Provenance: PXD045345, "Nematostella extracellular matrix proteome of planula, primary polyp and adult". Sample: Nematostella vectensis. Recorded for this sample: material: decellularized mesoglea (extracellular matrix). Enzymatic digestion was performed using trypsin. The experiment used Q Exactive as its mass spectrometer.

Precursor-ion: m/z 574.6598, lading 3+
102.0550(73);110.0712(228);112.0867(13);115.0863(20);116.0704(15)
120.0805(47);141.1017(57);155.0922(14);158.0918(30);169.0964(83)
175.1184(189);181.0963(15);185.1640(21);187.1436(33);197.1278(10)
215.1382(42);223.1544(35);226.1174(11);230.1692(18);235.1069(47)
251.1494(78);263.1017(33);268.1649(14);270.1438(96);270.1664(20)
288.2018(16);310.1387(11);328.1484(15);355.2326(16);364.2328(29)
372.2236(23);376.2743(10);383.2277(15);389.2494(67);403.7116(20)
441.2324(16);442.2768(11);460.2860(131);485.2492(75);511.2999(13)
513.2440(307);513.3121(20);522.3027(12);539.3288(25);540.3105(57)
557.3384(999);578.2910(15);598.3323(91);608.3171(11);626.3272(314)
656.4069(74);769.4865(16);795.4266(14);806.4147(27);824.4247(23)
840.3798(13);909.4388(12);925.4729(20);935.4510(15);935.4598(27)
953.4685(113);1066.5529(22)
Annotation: 175.1184 = y1 +R | 288.2018 = y2 +L | 389.2494 = y3 +T | 460.2860 = y4 +A | 557.3384 = y5 +P | 656.4069 = y6 +V | 769.4865 = y7 +I | 263.1017 = b2 +DF | 513.2440 = b4 +LH | 626.3272 = b5 +L | 824.4247 = b7 +PT | 953.4685 = b8 +E | 1066.5529 = b9 +I | 158.0918 = y1-NH3 | 372.2236 = y3-NH3 | 442.2768 = y4-H2O | 539.3288 = y5-H2O | 540.3105 = y5-NH3 | 270.1664 = y5-H2O 2+ | 608.3171 = b5-H2O | 806.4147 = b7-H2O | 403.7116 = b7-H2O 2+ | 935.4598 = b8-H2O | 235.1069 = a2 | 485.2492 = a4 | 598.3323 = a5 | 925.4729 = a8 | 141.1017 = int(PA-CO) | 169.0964 = int(PA) | 187.1436 = int(TL-CO) | 197.1278 = int(VP) | 215.1382 = int(TL) | 223.1544 = int(LH-CO) | 251.1494 = int(LH) | 268.1649 = int(VPA) | 270.1438 = int(PAT) | 310.1387 = int(PTE-H2O) | 328.1484 = int(PTE) | 364.2328 = int(LHL) | 383.2277 = int(PATL) | 441.2324 = int(LPTE) | 511.2999 = int(FLHL) | 102.0550 = immonium E | 110.0712 = immonium H | 112.0867 = immonium R-NH3 | 120.0805 = immonium F
Peptide matches:
1. DFLHLPTEIVPATLR: firm
Chemical formula: C80H128N20O22; Monoisotopic mass: 1720.9512 Da; Error: +3.7 ppm; Matched intensity: 94%; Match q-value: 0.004; Protein: Plectin/eS10 N-terminal domain-containing protein (NEMVEDRAFT_v1g239161, A7RLM9); Position in protein: 79-93; Species: Nematostella vectensis